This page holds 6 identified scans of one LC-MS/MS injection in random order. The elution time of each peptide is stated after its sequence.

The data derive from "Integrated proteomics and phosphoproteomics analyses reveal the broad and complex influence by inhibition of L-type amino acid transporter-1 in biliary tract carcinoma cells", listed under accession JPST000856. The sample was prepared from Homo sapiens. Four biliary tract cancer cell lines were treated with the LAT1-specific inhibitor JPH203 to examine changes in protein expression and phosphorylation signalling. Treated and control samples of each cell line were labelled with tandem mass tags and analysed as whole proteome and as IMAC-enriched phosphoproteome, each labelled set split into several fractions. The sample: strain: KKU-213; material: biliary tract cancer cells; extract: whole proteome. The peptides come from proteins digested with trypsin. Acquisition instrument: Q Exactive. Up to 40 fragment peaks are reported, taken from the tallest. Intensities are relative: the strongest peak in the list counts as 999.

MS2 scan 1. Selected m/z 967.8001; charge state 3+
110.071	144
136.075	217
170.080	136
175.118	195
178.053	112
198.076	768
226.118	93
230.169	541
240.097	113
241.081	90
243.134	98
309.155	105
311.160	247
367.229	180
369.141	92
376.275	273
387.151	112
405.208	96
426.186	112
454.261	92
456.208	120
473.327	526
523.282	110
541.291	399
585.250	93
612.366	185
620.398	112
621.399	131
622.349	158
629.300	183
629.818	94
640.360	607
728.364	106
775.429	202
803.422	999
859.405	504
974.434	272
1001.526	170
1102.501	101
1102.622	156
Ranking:
1. [+229.1629]-HSSVYPTQEELEAVQN[+0.9840]MVSHTER - 0.99
Fragment ions:
110.07,imm(H)
136.08,imm(Y)
175.12,y1
230.17,cleaved tag
243.13,int. EL
367.23,b1
369.14,int. QEE-H2O
387.15,int. QEE
405.21,y3
454.26,b2
456.21,int. PTQE
523.28,b3-H2O
541.29,b3
585.25,int. PTQEE
612.37,a4
622.35,b4-H2O
629.30,y5
629.82,b9^2+
640.36,b4
728.36,y6
775.43,a5
803.42,b5
859.41,y7
974.43,y8
1001.53,b7
1102.50,y9
Retention time: 90.1 min

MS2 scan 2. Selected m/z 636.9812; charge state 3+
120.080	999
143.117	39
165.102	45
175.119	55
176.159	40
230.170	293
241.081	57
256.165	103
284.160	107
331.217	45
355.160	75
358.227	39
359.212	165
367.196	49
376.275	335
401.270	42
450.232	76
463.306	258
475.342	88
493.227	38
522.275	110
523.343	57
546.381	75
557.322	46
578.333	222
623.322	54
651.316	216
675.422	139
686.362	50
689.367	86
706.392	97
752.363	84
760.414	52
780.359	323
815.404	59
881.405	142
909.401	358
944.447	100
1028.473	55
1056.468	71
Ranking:
1. [+229.1629]-EYEEEFFQN[+0.9840]SK[+229.1629] - 0.99
Fragment ions:
120.08,imm(F)
230.17,cleaved tag
331.22,a1
359.21,b1
376.28,y1
463.31,y2
522.28,b2
578.33,y3
623.32,a3
651.32,b3
689.37,y4-NH3
706.39,y4
752.36,a4
780.36,b4
881.41,a5
909.40,b5
1028.47,a6
1056.47,b6
Retention time: 102.0 min

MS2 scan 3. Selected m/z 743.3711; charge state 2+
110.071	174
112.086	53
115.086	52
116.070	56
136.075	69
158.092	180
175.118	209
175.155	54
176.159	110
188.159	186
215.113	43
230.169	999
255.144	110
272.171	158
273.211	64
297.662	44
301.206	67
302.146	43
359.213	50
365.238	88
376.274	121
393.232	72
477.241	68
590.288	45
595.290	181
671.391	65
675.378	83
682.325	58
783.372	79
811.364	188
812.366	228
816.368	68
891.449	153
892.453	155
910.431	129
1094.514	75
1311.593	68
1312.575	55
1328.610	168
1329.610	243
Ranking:
1. [+229.1629]-YSN[+0.9840]SEVVTGSGR - 0.99
Fragment ions:
112.09,imm(R-NH3)
136.08,imm(Y)
158.09,y1-NH3
175.12,y1
215.11,y2-NH3
230.17,cleaved tag
302.15,y3-NH3
365.24,a1
393.23,b1
477.24,y5
595.29,b3
675.38,y7
682.33,b4
783.37,a5
811.36,b5
891.45,y9
892.45,y9 M+1
910.43,b6
Retention time: 58.5 min

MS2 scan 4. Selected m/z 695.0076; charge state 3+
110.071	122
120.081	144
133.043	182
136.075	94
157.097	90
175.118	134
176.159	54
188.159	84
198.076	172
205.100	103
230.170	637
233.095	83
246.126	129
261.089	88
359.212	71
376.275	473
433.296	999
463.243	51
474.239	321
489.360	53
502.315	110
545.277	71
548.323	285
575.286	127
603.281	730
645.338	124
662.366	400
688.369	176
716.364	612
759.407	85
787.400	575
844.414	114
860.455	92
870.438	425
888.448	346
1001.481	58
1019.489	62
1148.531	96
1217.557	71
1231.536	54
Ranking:
1. [+229.1629]-EDEIATMEC[+57.0215]INN[+0.9840]GK[+229.1629] - 0.99
Fragment ions:
133.04,imm(C(cam))
205.10,int. TM-CO
230.17,cleaved tag
233.10,int. TM
261.09,int. ME
359.21,b1
376.28,y1
433.30,y2
474.24,b2
548.32,y3
575.29,a3
603.28,b3
645.34,y4-NH3
662.37,y4
688.37,a4
716.36,b4
759.41,a5
787.40,b5
860.46,a6
870.44,b6-H2O
888.45,b6
1001.48,b7-H2O
1019.49,b7
1148.53,b8
Retention time: 92.2 min

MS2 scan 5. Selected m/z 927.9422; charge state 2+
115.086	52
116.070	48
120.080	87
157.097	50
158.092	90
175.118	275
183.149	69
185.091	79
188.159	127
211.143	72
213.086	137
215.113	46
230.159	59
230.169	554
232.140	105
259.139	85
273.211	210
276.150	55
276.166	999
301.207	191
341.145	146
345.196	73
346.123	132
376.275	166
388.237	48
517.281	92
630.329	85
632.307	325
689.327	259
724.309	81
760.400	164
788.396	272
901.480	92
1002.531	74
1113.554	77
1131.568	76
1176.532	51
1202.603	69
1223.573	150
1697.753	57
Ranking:
1. [+229.1629]-ASEDGVLTEAMMDTR - 0.99
Fragment ions:
157.10,int. GV
158.09,y1-NH3
175.12,y1
230.17,cleaved tag
259.14,y2-NH3
273.21,a1
276.17,y2
301.21,b1
388.24,b2
517.28,b3
632.31,b4
689.33,b5
724.31,y6
760.40,a6
788.40,b6
901.48,b7
1002.53,b8
1113.55,b9-H2O
1131.57,b9
1202.60,b10
1223.57,y11
Retention time: 102.6 min

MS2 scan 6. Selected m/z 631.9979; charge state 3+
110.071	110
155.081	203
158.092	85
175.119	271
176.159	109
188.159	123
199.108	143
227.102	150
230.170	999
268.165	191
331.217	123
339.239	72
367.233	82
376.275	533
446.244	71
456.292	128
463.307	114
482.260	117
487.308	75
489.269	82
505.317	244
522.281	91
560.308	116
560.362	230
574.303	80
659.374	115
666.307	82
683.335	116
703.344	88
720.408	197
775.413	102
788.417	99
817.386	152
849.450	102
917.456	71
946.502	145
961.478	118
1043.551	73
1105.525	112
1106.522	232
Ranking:
1. PGLVDSNPAPPESQEK[+229.1629] - 0.99
Fragment ions:
155.08,b2
230.17,cleaved tag
268.17,b3
339.24,a4
367.23,b4
376.28,y1
482.26,b5
487.31,y2-H2O
505.32,y2
522.28,y7^2+
666.31,b7-NH3
683.34,b7
720.41,y4
849.45,y5
946.50,y6
1043.55,y7
Retention time: 65.8 min